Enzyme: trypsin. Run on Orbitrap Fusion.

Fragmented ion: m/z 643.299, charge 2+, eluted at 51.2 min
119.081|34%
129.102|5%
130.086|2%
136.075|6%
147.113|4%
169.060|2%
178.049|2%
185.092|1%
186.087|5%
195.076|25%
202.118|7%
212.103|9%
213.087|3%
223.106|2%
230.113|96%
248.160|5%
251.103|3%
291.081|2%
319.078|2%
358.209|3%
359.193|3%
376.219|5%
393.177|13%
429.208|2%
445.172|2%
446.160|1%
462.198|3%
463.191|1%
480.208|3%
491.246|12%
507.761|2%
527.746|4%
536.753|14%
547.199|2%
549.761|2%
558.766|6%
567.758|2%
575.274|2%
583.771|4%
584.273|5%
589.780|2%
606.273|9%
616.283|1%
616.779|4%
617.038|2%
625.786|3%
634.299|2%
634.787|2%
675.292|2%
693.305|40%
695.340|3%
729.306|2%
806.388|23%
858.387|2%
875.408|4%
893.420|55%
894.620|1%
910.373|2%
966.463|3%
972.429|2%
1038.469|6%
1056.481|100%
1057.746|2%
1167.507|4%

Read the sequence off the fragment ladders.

The neutral mass calculated from the precursor m/z 643.299 and charge 2+ is 1284.583 Da.

y ladder (C-terminus first), start = water + proton (19.018):
y1 147.113: +128.095 = K
y2 248.160: +101.047 = T
y3 376.219: +128.059 = Q
y4 491.246: +115.027 = D
y5 606.273: +115.027 = D
y6 693.305: +87.032 = S
y7 806.388: +113.083 = L/I
y8 893.420: +87.032 = S
y9 1056.481: +163.061 = Y
Remaining mass between the last y ion and MH+: 229.11 = a gap that fits Q + T (order open)

The b series goes from the N-terminus, and its starting value is a proton (1.007):
b2 230.113: +229.106 = a gap that fits Q + T (order open)
b3 393.177: +163.064 = Y
b4 480.208: +87.031 = S
b? 910.373: +430.165 = an open gap
Remainder from the last b ion to MH+ minus water: 357.21 = an open gap

Result: <gap 229.106>YSLSDDQTK, incomplete where a mass is shown. I and L are not distinguished.

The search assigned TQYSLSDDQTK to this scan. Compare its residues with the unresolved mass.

229.106 = TQ (calculated 229.106)
Calculated mass 1284.583 Da; observed 1284.583 Da.

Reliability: almost certain, 99%
Peak labels: 129.102 y1-H2O, 130.086 y1-NH3, 136.075 imm(Y), 147.113 y1, 202.118 a2, 212.103 b2-H2O, 213.087 b2-NH3, 223.106 YS-CO internal, 230.113 b2, 248.160 y2, 251.103 YS internal, 358.209 y3-H2O, 359.193 y3-NH3, 376.219 y3, 393.177 b3, 462.198 b4-H2O, 480.208 b4, 491.246 y4, 583.771 y10-H2O^2+, 606.273 y5, 634.299 precursor-H2O^2+, 634.787 precursor-NH3^2+, 675.292 y6-H2O, 693.305 y6, 806.388 y7, 875.408 y8-H2O, 893.420 y8, 910.373 b8, 1038.469 y9-H2O, 1056.481 y9, 1167.507 y10-NH3